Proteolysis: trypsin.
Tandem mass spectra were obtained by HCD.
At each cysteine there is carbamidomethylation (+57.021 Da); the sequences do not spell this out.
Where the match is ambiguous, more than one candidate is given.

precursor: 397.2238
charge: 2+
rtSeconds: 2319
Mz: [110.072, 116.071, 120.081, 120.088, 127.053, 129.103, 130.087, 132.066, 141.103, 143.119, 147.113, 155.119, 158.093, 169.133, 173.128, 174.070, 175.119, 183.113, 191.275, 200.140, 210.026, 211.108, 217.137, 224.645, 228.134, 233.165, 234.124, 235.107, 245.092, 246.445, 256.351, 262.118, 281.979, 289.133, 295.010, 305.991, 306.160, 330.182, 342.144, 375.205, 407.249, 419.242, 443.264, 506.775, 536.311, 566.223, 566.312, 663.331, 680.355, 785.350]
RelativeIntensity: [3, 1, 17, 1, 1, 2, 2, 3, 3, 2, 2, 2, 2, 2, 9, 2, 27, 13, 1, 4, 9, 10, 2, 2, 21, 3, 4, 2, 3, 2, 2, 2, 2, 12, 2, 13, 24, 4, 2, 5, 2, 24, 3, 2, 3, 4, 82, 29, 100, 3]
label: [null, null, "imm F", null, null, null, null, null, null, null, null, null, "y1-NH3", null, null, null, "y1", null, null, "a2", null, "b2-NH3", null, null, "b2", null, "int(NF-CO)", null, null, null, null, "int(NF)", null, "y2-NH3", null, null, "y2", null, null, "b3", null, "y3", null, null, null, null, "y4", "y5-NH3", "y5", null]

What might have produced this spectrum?
INFLMR, probability 99%

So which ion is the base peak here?
The signal at m/z 680.355 corresponds to y5, namely the last 5 residues (NFLMR), charge 1+.